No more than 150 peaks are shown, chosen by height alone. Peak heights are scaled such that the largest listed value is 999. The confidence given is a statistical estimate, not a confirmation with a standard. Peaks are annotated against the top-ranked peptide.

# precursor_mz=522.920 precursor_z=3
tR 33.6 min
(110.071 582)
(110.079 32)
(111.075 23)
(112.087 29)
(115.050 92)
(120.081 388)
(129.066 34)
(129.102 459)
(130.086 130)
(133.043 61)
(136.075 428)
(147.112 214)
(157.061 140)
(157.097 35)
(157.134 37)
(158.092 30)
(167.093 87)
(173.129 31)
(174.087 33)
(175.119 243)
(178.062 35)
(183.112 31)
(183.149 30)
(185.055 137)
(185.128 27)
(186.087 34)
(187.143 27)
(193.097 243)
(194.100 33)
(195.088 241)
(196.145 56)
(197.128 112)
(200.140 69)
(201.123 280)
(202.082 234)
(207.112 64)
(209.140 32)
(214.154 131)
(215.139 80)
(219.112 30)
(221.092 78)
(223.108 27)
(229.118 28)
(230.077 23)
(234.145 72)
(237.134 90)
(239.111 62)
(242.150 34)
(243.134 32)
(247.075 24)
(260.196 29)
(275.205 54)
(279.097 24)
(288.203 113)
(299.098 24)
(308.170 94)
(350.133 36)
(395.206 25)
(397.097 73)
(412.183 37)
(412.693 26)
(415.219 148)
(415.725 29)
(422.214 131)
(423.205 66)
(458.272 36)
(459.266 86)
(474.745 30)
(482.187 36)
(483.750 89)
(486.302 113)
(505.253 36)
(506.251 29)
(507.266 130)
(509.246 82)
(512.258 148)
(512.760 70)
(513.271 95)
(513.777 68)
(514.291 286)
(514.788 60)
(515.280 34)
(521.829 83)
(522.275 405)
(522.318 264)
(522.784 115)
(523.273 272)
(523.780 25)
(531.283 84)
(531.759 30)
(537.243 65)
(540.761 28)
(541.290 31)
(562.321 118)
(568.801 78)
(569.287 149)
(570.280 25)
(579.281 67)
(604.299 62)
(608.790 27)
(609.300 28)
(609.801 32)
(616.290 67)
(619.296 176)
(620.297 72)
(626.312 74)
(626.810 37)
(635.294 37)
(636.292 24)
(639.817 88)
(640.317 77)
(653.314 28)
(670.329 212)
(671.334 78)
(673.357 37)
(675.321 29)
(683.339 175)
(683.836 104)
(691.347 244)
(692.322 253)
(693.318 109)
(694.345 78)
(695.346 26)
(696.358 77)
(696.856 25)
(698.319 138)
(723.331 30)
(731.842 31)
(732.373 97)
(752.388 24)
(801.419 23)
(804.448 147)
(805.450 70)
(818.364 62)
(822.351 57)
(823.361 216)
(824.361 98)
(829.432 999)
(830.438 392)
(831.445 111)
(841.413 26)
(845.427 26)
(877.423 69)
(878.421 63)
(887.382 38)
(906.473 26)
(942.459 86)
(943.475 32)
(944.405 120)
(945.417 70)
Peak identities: 110.071 -> imm(H), 111.075 -> imm(H) iso1, 112.087 -> imm(R-NH3), 133.043 -> imm(C(cam)), 158.092 -> y1-NH3, 174.087 -> a2, 175.119 -> y1, 185.055 -> b2-NH3, 202.082 -> b2, 288.203 -> y2, 299.098 -> b3-NH3, 308.170 -> int. LGH, 415.219 -> y7 2+, 415.725 -> y7 2+ iso1, 459.266 -> y4, 483.750 -> y8 2+, 512.258 -> y9 2+, 512.760 -> y9 2+ iso1, 568.801 -> y10 2+, 619.296 -> y5, 620.297 -> y5 iso1, 626.312 -> y11 2+, 626.810 -> y11 2+ iso1, 683.339 -> y12 2+, 683.836 -> y12 2+ iso1, 731.842 -> y13-NH3 2+, 732.373 -> y6, 829.432 -> y7, 830.438 -> y7 iso1, 831.445 -> y7 iso2
Peptide matches:
- SNNDLGHPLC(+57.02)GNLR	99%
Modifications: carbamidomethylation on C10
Monoisotopic mass: 1565.7369 Da
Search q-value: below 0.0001
Observed mass: 1565.738 Da
Stretches of unproven order: S1-N2, G11-N12

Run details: The sample was sourced from Nasonia vitripennis. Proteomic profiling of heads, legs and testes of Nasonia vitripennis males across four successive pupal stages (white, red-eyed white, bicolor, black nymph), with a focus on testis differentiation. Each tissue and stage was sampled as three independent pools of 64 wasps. Protein cleavage by trypsin. Acquired on Q Exactive HF.